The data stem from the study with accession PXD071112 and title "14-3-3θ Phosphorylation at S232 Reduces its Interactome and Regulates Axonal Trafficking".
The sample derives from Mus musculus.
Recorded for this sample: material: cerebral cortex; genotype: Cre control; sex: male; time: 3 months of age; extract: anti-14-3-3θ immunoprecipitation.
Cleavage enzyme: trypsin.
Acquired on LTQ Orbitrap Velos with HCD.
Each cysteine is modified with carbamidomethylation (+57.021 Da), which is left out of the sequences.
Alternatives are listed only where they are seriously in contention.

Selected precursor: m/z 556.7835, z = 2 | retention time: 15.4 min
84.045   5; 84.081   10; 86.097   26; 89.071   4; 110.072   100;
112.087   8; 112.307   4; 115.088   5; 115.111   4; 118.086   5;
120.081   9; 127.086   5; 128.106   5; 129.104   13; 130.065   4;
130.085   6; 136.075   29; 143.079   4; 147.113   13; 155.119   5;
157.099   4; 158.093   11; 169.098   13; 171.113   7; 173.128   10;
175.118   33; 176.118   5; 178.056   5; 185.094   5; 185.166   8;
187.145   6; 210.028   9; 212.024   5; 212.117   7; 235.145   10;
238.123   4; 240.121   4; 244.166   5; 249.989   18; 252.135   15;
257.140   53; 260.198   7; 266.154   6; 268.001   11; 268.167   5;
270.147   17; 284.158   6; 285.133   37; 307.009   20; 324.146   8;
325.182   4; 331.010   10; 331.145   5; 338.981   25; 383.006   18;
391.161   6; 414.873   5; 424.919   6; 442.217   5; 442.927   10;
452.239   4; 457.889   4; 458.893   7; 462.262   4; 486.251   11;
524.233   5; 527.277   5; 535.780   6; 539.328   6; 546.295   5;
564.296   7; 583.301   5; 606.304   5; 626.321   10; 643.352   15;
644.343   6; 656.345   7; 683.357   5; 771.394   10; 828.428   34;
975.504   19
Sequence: HFGGAPGGLSGR [near certain, 99%]
Modifications: none; Error: +0.1 ppm; Explained intensity: 46%; Cleavages seen: 6 of 11; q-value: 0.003; Protein: Rho guanine nucleotide exchange factor 10-like protein (Arhgef10l, A2AWP8); Residues: 1249-1260; Order not fixed by the main ion series: G4-A5, G7-G11
Peak identities: immonium L/I at 86.097; immonium H at 110.072; immonium R-NH3 at 112.087; immonium F at 120.081; y1-NH3 at 158.093; internal AP at 169.098; internal GL at 171.113; y1 at 175.118; y1 13C at 176.118; a2 at 257.140; b2 at 285.133; b3-H2O at 324.146; internal PGGL at 325.182; y6 at 546.295; y7-NH3 at 626.321; y7 at 643.352; y9 at 771.394; y10 at 828.428; y11 at 975.504